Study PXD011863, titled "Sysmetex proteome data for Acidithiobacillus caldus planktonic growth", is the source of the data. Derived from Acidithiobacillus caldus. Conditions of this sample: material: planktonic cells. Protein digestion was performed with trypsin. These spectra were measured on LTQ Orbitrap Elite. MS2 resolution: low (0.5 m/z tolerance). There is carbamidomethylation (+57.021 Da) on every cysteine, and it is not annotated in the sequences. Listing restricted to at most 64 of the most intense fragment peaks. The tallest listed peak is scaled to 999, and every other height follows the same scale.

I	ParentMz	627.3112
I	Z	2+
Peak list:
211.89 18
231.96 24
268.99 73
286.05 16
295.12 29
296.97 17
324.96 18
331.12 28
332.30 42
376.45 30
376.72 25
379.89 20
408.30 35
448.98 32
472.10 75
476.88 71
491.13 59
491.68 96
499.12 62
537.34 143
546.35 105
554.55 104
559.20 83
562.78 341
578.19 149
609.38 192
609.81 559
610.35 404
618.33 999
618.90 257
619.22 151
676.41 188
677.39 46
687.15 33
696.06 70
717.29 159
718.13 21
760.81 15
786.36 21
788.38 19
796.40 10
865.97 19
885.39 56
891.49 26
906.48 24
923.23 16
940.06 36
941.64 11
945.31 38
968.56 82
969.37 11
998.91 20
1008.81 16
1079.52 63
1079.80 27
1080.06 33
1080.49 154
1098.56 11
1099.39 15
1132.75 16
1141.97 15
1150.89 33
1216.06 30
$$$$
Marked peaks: 268.99 is b2-17; 331.12 is y3; 562.78 is y9(2+); 578.19 is b4; 618.33 is p-18(2+); 676.41 is y6; 677.39 is y6 iso1; 786.36 is b6; 906.48 is b7-17; 968.56 is y8; 969.37 is y8 iso1; 1079.52 is b9
Proposed peptide: ERYEAHHGVR, confident
Formula: C53H80N20O16; Mass error: +1.4 ppm; Share of listed intensity explained: 36%; Backbone bonds with an ion: 6 of 9; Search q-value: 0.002; Source protein: Chaperone protein ClpB (clpB, A0A1E7YLA4); Measured neutral mass: 1252.608 Da; Stretches of unproven order: Y3-E4, A5-H6, G8-V9